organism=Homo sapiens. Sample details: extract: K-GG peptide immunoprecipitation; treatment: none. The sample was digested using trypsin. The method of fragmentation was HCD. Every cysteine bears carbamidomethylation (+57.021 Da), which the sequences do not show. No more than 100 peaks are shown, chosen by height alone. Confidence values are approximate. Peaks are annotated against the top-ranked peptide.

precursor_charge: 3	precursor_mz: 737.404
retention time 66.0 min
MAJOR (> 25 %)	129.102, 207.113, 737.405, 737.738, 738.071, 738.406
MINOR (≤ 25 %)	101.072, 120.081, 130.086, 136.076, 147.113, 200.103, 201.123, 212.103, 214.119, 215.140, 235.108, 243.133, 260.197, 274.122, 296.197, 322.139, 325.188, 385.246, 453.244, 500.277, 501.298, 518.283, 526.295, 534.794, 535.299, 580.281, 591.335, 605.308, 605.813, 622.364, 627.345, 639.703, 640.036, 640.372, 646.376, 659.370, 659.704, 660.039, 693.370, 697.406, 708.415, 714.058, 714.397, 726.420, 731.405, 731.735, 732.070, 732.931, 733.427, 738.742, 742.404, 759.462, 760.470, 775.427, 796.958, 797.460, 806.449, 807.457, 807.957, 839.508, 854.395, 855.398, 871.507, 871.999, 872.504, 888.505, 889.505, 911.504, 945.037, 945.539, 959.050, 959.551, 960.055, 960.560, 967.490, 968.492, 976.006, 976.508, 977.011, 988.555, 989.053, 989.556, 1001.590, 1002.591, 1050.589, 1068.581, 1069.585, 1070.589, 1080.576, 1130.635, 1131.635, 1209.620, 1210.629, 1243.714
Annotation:
mz,ion
147.113,y1
260.197,y2
518.283,y4
646.376,y5
759.462,y6
888.505,y7
1001.590,y8
501.298,y8++
1130.635,y9
1243.714,y10
622.364,y10++
807.457,y13++
871.507,y14++
945.037,y15++
988.555,y16++
659.370,y16+++
235.108,b2
322.139,b3
854.395,b7
967.490,b8
1080.576,b9
1209.620,b10
605.308,b10++
976.006,b16++
129.102,y1-H2O
130.086,y1-NH3
500.277,y4-H2O
580.281,b5-NH3
207.113,a2
731.405,p-H2O+++
731.735,p-NH3+++
737.405,p+++
215.140,internal-IE-CO
243.133,internal-IE
101.072,immonium Q
120.081,immonium F
136.076,immonium Y
605.813,b10++ 13C
659.704,y16+++ 13C
660.039,y16+++ 13C2
732.070,p-NH3+++ 13C
737.738,p+++ 13C
738.071,p+++ 13C2
738.406,p+++ 13C3
760.470,y6 13C
807.957,y13++ 13C
855.398,b7 13C
889.505,y7 13C
945.539,y15++ 13C
968.492,b8 13C
976.508,b16++ 13C
977.011,b16++ 13C2
989.053,y16++ 13C
989.556,y16++ 13C2
1002.591,y8 13C
1131.635,y9 13C
1210.629,b10 13C
Candidate: AYSFKEQIIELELKEEIK [almost certain]
Modified residues: none
Calculated monoisotopic mass: 2209.1882 Da
Bonds covered: 14 of 17
Residues the ladder does not order: A1-Y2, E6-Q7